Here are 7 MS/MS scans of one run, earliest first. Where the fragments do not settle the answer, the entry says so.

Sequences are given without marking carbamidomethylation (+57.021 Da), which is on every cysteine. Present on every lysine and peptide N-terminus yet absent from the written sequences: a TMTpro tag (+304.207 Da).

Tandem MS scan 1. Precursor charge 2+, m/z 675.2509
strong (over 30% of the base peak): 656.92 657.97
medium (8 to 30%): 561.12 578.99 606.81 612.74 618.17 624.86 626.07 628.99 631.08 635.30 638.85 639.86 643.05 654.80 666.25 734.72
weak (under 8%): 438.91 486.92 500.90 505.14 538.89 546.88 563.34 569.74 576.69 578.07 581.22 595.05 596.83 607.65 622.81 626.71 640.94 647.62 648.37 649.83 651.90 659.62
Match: no peptide assigned

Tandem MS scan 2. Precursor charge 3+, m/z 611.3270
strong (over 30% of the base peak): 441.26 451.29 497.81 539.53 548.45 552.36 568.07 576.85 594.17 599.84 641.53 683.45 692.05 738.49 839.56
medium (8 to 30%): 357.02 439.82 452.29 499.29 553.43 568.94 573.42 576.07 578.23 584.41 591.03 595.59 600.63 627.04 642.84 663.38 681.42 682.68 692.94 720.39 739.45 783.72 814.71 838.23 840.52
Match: no confident match

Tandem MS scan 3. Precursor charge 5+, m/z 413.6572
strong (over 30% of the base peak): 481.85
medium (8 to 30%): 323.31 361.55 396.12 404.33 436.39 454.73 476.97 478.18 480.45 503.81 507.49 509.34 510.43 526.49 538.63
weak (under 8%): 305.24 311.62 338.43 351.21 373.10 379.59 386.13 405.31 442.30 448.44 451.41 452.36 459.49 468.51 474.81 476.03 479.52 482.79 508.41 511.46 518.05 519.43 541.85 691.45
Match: unidentified

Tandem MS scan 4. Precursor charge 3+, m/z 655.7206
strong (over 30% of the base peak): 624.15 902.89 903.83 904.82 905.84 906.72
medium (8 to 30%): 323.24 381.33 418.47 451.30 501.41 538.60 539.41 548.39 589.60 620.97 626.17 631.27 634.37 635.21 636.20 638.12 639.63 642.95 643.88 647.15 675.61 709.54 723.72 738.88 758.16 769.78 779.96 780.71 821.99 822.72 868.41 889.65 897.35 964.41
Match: unknown

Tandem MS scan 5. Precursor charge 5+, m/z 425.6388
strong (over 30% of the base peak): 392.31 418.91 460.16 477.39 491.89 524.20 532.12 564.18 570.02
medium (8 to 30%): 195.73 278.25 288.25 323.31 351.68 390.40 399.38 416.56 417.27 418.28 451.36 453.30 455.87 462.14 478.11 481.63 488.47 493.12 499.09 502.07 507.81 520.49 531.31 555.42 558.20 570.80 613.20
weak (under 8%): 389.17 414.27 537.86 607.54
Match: no confident match

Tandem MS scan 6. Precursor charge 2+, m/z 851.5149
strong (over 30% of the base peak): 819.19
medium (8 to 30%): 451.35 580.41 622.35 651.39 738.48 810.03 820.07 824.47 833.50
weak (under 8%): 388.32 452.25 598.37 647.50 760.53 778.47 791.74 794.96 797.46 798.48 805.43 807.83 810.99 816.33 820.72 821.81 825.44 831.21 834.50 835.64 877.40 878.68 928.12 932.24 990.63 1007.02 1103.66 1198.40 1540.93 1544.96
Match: FLTINIMNK
Reliability: likely, 65%
Competing matches: LSSWVLLM[+15.9949]K as its M+1 isotope, long shot, 10%; anything else, long shot, 25%
The fragments do not clearly separate these candidates.
What each peak is, taking the likeliest candidate:
mz,ion
451.35,y1

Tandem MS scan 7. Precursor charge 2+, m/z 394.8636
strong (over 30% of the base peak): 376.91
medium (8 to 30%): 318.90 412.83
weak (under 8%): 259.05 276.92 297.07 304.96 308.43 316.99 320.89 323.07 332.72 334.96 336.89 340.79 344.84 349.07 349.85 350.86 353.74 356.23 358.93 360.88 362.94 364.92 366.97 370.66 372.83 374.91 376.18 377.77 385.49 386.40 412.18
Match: unknown

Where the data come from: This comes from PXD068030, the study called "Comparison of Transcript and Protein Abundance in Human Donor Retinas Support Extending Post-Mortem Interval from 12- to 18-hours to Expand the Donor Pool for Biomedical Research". The material is from Homo sapiens. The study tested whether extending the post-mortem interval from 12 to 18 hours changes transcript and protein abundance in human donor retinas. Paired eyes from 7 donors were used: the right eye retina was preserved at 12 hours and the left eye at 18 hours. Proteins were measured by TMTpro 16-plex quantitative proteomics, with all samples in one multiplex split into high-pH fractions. Sample details: material: retina (macular punch inferior to fovea); mixed in multiplex: post-mortem interval 12 h and 18 h, 7 donors; fraction: high pH fraction 50% acetonitrile. Enzymatic digestion was performed using trypsin. The instrument in this experiment was Orbitrap Eclipse; ions were fragmented by CID. Low-resolution MS/MS; allow 0.5 m/z on fragment masses.